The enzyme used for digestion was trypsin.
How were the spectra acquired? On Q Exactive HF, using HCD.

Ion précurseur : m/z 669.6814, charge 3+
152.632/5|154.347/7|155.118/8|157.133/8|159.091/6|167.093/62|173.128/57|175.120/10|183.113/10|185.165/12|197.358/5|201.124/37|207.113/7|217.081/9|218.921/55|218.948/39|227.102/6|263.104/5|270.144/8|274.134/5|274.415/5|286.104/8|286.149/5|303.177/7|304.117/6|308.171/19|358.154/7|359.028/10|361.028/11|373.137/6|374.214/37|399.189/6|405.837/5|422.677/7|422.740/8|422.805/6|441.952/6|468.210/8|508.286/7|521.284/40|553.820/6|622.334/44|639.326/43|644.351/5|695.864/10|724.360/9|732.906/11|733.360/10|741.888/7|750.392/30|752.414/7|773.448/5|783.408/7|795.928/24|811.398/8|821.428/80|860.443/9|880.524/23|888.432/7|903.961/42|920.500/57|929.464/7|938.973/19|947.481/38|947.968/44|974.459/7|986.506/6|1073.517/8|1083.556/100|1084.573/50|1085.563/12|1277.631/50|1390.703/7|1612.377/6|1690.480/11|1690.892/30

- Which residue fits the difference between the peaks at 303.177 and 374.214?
  Spacing 71.037 -> alanine (A), residue mass 71.037.

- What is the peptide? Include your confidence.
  {"LSSESLLH[+57.0215]YVAQTFAAGR": 0.90}

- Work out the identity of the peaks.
  173.13 a2; 175.12 y1; 183.11 b2-H2O; 201.12 b2; 217.08 internal SE; 270.14 b3-H2O; 286.10 internal SSE-H2O; 286.15 y3-NH3; 303.18 y3; 304.12 internal SSE; 308.17 internal LH[+57.0215]; 358.15 internal H[+57.0215]Y; 374.21 y4; 399.19 b4-H2O; 508.29 internal SLLH[+57.0215]; 521.28 y5; 622.33 y6; 639.33 y11^2+; 695.86 y12^2+; 733.36 y7-NH3; 750.39 y7; 752.41 y13^2+; 795.93 y14^2+; 821.43 y8; 860.44 y15^2+; 903.96 y16^2+; 920.50 y9; 938.97 y17-NH3^2+; 947.48 y17^2+; 1083.56 y10; 1277.63 y11; 1390.70 y12